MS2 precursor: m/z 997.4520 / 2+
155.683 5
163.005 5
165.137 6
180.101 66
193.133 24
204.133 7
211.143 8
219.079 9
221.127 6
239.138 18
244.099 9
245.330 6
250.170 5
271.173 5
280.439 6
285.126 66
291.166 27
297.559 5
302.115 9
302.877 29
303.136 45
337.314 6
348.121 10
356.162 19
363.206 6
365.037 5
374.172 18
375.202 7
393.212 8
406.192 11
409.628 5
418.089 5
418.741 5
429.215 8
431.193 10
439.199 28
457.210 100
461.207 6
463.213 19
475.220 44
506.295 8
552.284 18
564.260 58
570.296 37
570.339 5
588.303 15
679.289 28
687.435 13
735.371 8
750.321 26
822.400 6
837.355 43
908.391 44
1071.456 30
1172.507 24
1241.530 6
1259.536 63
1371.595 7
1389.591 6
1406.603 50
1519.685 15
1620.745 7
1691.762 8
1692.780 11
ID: [Acetyl]-LM[Oxidation]ATLFSTYASADTGDSGK (probable)
PTMs: acetylation on the N-terminus and oxidation on M2 | Theoretical neutral mass: 1992.8986 Da | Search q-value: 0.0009 | Residues the ladder does not order: L1-M2, G18-K19
Identified fragments: y2 204.133; internal M[Oxidation]A 219.079; b2-CH4SO 239.138; b2-H2O 285.126; y3 291.166; b2 303.136; b3-H2O 356.162; b3 374.172; y4 406.192; b4-H2O 457.210; y5 463.213; b4 475.220; y6 564.260; b5-H2O 570.296; b5 588.303; y7 679.289; b6 735.371; y8 750.321; b7 822.400; y9 837.355; y10 908.391; y11 1071.456; y12 1172.507; y13-H2O 1241.530; y13 1259.536; y14 1406.603; y15 1519.685; y16 1620.745; y17 1691.762

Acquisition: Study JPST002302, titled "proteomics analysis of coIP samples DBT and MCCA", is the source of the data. Derived from Mus musculus. The sample: genotype: wild type; treatment: anti-DBT antibody pull-down. The protease here was trypsin. Instrument: Q Exactive, HCD.